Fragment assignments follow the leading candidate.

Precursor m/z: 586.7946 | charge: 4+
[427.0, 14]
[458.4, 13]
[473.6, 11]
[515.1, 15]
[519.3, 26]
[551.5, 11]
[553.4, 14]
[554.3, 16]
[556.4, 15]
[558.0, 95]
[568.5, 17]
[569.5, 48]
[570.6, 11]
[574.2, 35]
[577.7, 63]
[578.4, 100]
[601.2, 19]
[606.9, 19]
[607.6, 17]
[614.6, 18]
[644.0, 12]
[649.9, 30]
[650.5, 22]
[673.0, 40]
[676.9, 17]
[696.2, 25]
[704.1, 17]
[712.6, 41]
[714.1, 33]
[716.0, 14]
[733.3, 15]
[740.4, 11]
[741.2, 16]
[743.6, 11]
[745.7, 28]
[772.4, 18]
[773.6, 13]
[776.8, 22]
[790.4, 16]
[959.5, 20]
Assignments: y11(2+) at 558.0, y18(3+) or y6-H2O at 601.2, y12(2+) at 614.6, y19(3+) at 644.0, y13(2+) at 649.9, y20(3+) at 673.0, y15(2+) at 714.1, y21(3+) at 716.0, y7 at 733.3, y8-H2O or b7-H2O at 772.4, y8 at 790.4
Top candidate: QAESQMDKGAALPNLGNDAASKK
Probability: 90%
Formula: C96H162N30O36S
Calculated monoisotopic mass: 2343.1489 Da
Share of listed intensity explained: 31%
Cleavages seen: 9 of 22

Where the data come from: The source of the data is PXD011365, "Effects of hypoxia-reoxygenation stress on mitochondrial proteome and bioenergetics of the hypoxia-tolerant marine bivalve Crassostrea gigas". The sample was taken from Magallana gigas. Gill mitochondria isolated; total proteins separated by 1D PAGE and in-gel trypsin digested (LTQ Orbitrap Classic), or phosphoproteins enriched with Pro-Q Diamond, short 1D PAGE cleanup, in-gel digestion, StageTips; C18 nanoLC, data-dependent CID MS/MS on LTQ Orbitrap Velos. The sample: material: gill mitochondria. Digestion enzyme: trypsin. These are CID spectra. Fragment tolerance: 0.5 m/z.